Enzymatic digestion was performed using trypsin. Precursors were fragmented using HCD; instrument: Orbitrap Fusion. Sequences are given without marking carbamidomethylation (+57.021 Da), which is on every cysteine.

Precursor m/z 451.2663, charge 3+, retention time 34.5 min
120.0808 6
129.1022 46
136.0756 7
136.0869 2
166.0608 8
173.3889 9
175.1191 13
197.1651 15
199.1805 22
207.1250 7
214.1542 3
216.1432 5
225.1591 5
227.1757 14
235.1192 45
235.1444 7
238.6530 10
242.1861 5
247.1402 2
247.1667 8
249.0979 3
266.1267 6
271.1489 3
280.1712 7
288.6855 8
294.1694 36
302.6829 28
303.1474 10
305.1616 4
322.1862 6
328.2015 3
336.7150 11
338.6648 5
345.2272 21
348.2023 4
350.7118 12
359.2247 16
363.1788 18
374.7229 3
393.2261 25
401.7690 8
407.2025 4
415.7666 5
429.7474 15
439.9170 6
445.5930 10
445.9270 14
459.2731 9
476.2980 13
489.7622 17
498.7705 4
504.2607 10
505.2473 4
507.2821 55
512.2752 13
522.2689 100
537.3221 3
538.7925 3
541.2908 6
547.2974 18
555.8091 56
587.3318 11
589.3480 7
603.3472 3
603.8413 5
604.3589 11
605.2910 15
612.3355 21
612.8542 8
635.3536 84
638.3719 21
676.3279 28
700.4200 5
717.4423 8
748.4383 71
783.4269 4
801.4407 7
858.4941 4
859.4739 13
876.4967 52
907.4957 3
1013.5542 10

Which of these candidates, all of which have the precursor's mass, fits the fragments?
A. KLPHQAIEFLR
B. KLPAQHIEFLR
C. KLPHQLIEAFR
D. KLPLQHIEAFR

C fits best. Ion matches (b and y): 13 for A, 6 for B, 20 for C and 13 for D.

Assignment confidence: 0.99
Fragment assignments: y(1) 175.1191 | y(2) 322.1862 | y(3) 393.2261 | y(4) 522.2689 | y(5) 635.3536 | y(6) 748.4383 | y(6)²⁺ 374.7229 | y(7) 876.4967 | y(8) 1013.5542 | y(8)²⁺ 507.2821 | y(9)²⁺ 555.8091 | b(2) 242.1861 | b(4) 476.2980 | b(4)²⁺ 238.6530 | b(5) 604.3589 | b(5)²⁺ 302.6829 | b(6) 717.4423 | b(6)²⁺ 359.2247 | b(7)²⁺ 415.7666 | b(10)²⁺ 589.3480 | y(2)-NH3 305.1616 | y(4)-H2O 504.2607 | y(4)-NH3 505.2473 | y(7)-H2O 858.4941 | y(7)-NH3 859.4739 | y(7)-H2O²⁺ 429.7474 | y(8)-NH3²⁺ 498.7705 | y(9)-NH3²⁺ 547.2974 | y(10)-H2O²⁺ 603.3472 | y(10)-NH3²⁺ 603.8413 | b(2)-NH3 225.1591 | b(4)-NH3 459.2731 | b(5)-NH3 587.3318 | b(5)-NH3²⁺ 294.1694 | b(6)-NH3 700.4200 | b(6)-NH3²⁺ 350.7118 | precursor-NH3³⁺ 445.5930 | internal-LI-CO 199.1805 | internal-PH-CO 207.1250 | internal-LI 227.1757 | internal-PH 235.1192 | internal-HQ 266.1267 | internal-LPH 348.2023 | internal-PHQ 363.1788 | immonium F 120.0808 | precursor-NH3³⁺ 13C 445.9270